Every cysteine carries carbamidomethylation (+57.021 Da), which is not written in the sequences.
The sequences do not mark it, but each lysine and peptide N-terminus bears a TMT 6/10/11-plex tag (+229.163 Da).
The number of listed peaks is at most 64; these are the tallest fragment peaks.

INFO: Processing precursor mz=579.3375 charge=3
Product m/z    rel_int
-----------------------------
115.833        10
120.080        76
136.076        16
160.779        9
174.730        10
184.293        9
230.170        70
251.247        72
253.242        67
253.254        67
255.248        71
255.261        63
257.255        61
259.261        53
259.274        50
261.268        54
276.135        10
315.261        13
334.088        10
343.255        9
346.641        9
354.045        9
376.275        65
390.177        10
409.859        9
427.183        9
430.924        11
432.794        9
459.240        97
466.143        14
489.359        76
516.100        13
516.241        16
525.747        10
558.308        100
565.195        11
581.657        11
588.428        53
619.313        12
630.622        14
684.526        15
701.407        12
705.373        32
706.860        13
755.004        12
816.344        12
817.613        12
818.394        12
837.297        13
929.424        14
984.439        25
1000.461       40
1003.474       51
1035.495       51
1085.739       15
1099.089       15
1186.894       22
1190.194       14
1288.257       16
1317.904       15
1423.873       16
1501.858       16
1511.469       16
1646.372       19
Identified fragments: 120.08 is Imm-F; 230.17 is tag ion; 376.28 is y1; 459.24 is b2; 489.36 is y2; 558.31 is b3; 588.43 is y3; 705.37 is b4; 1035.50 is b7
Top hit: NDVFQSDIVLK
Match confidence: near certain, 99%
Modified residues: only the fixed ones
Formula: C73[13C]8H132N16[15N]2O23
Calculated mass: 1734.9922 Da
Cleavages seen: 7 of 10
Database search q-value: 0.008
Observed mass: 1734.991 Da

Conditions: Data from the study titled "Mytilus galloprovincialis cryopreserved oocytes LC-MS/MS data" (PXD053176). organism=Mytilus galloprovincialis. Protein extraction, acetone precipitation, TCEP reduction, iodoacetamide alkylation, trypsin digestion, TMT10plex labelling, multiplexing and pre-fractionation into 8 fractions; LC-ESI-MS/MS on an LTQ Orbitrap Elite. For digestion, trypsin was used. What were the spectra measured on? LTQ Orbitrap Elite.